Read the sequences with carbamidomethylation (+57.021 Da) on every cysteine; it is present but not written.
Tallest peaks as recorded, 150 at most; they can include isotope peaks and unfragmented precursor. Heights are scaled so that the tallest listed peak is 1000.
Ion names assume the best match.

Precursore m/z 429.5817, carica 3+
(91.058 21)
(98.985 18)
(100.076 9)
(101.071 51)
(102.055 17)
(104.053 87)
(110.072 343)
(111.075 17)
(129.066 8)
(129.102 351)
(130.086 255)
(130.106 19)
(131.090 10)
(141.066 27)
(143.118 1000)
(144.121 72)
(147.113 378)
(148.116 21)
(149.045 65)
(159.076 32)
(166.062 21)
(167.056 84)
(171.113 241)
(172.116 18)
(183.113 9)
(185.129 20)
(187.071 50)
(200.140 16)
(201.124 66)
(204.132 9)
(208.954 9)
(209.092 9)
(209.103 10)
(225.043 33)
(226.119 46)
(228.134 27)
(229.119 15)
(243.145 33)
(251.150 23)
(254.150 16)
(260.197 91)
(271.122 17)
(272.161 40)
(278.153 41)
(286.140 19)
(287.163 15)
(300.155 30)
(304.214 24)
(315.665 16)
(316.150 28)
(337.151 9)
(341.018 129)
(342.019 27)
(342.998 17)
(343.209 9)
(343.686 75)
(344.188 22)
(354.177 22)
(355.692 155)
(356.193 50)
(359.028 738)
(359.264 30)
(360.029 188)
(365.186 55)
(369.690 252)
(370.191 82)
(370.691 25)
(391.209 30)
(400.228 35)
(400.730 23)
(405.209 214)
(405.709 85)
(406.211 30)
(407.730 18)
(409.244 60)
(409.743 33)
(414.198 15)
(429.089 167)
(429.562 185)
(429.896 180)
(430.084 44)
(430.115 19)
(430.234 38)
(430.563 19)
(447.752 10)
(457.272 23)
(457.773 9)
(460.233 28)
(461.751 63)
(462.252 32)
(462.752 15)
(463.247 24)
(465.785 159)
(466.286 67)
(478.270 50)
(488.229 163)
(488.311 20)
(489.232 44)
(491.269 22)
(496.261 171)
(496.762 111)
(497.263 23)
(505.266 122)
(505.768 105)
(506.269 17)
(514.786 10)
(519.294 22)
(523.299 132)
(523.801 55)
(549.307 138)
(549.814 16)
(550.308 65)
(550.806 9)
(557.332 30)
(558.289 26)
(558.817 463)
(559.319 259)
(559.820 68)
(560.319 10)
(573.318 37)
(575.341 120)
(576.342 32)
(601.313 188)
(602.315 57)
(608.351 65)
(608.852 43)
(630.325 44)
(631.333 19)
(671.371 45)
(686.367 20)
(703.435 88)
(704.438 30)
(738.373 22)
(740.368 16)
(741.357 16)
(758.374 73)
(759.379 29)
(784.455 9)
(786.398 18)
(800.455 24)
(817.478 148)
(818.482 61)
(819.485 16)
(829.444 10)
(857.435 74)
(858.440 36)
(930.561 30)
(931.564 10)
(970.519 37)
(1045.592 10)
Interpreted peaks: 102.055 immonium E | 129.102 y1-H2O | 130.086 y1-NH3 | 130.106 y1-H2O iso1 | 131.090 y1-NH3 iso1 | 143.118 a2 | 144.121 a2 iso1 | 147.113 y1 | 148.116 y1 iso1 | 159.076 int. AD-CO | 171.113 b2 | 172.116 b2 iso1 | 187.071 int. AD | 200.140 int. IN-CO | 201.124 int. DI-CO | 228.134 int. IN | 229.119 int. DI | 243.145 int. NK | 260.197 y2 | 286.140 int. VAD | 300.155 int. ADI | 316.150 int. SEV | 359.264 y3 | 409.244 y7(2+) | 409.743 y7(2+) iso1 | 414.198 int. ADIN | 457.272 y8-NH3(2+) | 457.773 y8-NH3(2+) iso1 | 465.785 y8(2+) | 466.286 y8(2+) iso1 | 488.311 y4 | 505.266 b10-H2O(2+) | 505.768 b10-H2O(2+) iso1 | 506.269 b10-H2O(2+) iso2 | 514.786 y9-NH3(2+) | 523.299 y9(2+) | 523.801 y9(2+) iso1 | 557.332 y5-H2O | 558.817 y10(2+) | 559.319 y10(2+) iso1 | 559.820 y10(2+) iso2 | 560.319 y10(2+) iso3 | 575.341 y5 | 576.342 y5 iso1 | 608.351 y11(2+) | 608.852 y11(2+) iso1 | 703.435 y6 | 704.438 y6 iso1 | 800.455 y7-NH3 | 817.478 y7 | 818.482 y7 iso1 | 819.485 y7 iso2 | 930.561 y8 | 931.564 y8 iso1 | 1045.592 y9
First choice: AVADINKSEVIK
Certainty: high, 99%
Calculated mass: 1285.7242 Da
Precursor error: -0.7 ppm
Matched intensity: 47%
Bonds covered: 11 of 11
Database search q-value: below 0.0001
From protein: Small ribosomal subunit protein uS15 (rpsO, Q0KCT5)
Location: 2-13
Species: Cupriavidus necator
Order taken from the database: none
Another precursor seems to contribute: MRAEIHALSMK, charge 3, m/z 429.56; its peaks: 278.153 y2 | 365.186 y3 | 478.270 y4 | 488.229 b4 | 549.307 y5 | 601.313 b5 | 686.367 y6 | 738.373 b6

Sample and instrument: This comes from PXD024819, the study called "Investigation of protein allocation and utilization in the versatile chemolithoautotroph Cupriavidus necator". Organism of origin: Cupriavidus necator H16. Experimental condition: strain: H16 (DSM 428); genome: GCA_000009285.2; material: whole cells; setting: chemostat steady state; medium: minimal medium, ammonium limitation (fructose carbon source); dilution rate: 0.20 per hour. The protease used was trypsin. Acquired on Q Exactive HF with HCD.